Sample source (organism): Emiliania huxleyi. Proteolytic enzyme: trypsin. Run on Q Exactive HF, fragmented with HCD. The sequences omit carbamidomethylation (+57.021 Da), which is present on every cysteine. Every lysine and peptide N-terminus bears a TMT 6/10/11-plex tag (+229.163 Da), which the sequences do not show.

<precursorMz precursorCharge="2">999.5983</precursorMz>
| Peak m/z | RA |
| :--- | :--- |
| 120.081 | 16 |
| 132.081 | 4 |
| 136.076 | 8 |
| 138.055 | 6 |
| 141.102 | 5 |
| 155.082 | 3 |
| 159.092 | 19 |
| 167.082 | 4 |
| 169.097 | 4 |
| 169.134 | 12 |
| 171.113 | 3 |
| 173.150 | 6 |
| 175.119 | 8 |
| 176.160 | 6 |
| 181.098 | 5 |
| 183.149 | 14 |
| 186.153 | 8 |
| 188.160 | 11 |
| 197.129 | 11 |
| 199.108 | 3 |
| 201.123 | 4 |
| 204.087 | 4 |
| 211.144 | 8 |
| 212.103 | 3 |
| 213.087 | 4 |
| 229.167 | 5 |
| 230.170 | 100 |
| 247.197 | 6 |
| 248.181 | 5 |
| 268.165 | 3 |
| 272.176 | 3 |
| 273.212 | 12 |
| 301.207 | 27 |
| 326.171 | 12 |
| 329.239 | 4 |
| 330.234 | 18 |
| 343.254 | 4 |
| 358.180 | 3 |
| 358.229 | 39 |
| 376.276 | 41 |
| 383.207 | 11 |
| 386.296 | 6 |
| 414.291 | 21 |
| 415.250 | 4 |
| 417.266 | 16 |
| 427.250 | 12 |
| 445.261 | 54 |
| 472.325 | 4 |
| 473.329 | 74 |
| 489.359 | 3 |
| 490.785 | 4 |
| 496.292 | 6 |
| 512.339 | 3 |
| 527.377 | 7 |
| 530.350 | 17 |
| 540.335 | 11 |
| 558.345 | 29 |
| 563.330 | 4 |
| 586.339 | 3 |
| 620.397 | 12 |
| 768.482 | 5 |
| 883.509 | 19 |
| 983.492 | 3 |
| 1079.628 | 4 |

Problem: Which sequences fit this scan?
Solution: QSLPLDPVWLFPK
Estimated confidence: 0.99

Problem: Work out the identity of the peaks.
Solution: 120.08 is Imm-F; 159.09 is Imm-W; 169.13 is int PV-CO; 183.15 is int LP-CO; 197.13 is int PV; 201.12 is int SL; 211.14 is int LP; 213.09 is int DP; 230.17 is whole tag; 326.17 is int PLD; 330.23 is a1; 358.23 is b1; 376.28 is y1; 383.21 is int PVW; 417.27 is a2; 427.25 is b2-H2O; 445.26 is b2; 473.33 is y2; 496.29 is int PVWL; 530.35 is a3; 540.34 is b3-H2O; 558.35 is b3; 620.40 is y3; 768.48 is b5; 883.51 is b6; 1079.63 is b8

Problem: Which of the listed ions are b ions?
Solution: b1, b2, b3, b5, b6 and b8.